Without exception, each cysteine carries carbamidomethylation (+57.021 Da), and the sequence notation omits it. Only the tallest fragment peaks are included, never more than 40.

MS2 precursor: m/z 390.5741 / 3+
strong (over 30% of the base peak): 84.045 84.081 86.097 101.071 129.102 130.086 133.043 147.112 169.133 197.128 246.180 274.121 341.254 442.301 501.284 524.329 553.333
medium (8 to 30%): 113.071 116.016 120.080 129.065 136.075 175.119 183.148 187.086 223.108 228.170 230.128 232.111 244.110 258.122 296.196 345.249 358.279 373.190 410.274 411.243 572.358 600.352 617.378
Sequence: KVICVQPVVK (near certain, 99%)
Elemental formula: C53H96N14O13S; Calculated mass: 1168.7002 Da; Share of listed intensity explained: 65%; Backbone bonds with an ion: 8 of 9; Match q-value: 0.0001; Observed mass: 1168.700 Da
Interpreted peaks: 84.045 (imm(Q-NH3)) | 84.081 (imm(K-NH3)) | 86.097 (imm(L/I)) | 101.071 (imm(Q)) | 129.102 (y1-H2O) | 130.086 (y1-NH3) | 133.043 (imm(C(cam))) | 147.112 (y1) | 228.170 (b2) | 246.180 (y2) | 296.196 (internal-PVV) | 341.254 (b3) | 345.249 (y3) | 373.190 (internal-VIC) | 442.301 (y4) | 501.284 (b4) | 553.333 (y5-NH3) | 572.358 (a5) | 600.352 (b5)

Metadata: enzyme=trypsin.